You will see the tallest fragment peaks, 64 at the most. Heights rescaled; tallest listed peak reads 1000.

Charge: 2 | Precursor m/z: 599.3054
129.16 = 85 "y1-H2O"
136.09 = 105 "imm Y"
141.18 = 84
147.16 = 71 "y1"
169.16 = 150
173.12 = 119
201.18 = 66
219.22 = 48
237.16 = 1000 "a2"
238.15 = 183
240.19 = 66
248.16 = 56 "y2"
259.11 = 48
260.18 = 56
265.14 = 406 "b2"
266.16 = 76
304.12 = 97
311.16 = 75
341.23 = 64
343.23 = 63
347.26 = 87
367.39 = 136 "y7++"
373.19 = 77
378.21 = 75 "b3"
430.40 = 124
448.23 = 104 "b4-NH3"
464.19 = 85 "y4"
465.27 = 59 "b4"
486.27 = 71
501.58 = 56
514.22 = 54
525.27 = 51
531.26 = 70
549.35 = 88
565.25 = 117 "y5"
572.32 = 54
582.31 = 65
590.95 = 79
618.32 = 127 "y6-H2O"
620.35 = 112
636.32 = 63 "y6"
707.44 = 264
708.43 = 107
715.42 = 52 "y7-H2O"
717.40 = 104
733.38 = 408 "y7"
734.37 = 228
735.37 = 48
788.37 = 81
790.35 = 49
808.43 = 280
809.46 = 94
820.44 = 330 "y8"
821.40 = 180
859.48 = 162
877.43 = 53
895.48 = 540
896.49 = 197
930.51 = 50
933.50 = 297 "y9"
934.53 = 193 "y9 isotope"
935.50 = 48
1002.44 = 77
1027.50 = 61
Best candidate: TYLSPATSETK - very strong, 99%
Molecular formula: C52H84N12O20
Explained intensity: 44%
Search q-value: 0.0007
Protein: VWFA and cache domain-containing protein 1 (Cachd1, Q6PDJ1)
Order taken from the database: T1-Y2, S8-E9

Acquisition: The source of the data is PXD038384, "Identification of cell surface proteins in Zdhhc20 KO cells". The sample was sourced from Mus musculus. Sample conditions: material: pancreatic cancer cells; genotype: wild type (parental); extract: cell surface biotinylation enrichment. Proteolysis: trypsin. Acquired on Orbitrap Fusion Lumos with HCD. Expect fragment mass errors of up to 0.5 m/z.